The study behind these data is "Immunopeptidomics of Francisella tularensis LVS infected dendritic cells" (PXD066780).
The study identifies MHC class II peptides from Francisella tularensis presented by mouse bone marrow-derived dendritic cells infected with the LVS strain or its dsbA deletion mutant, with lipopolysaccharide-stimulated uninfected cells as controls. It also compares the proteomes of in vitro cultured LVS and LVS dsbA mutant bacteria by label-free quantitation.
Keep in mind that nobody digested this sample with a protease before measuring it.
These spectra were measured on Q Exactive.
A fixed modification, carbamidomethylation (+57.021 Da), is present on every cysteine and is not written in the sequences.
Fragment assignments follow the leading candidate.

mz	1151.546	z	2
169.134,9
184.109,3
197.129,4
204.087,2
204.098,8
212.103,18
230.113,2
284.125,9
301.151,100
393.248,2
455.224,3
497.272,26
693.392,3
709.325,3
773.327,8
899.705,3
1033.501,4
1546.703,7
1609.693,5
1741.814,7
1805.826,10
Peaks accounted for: y2 204.098 | y3 301.151 | y5 497.272 | y7 693.392 | b5 455.224 | b8 773.327 | b15 1609.693 | b17 1805.826 | y3-17 284.125 | b8-64 709.325 | b17-64 1741.814 | internal PV-28 169.134 | internal NP-28 184.109 | internal PV 197.129 | internal NP 212.103 | internal TQ 230.113 | internal PVPV 393.248
Sequence: GPDGKGM(+15.99)NPPSYYTQPVPVPNA
Confidence in the match: good
Modifications: oxidation on M7 | Formula: C102H152N26O33S | Monoisotopic mass: 2301.0736 Da | Share of listed intensity explained: 93% | Bond coverage: 6 of 21 | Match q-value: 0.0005 | Taxon: Mus musculus | Neutral mass: 2301.077 Da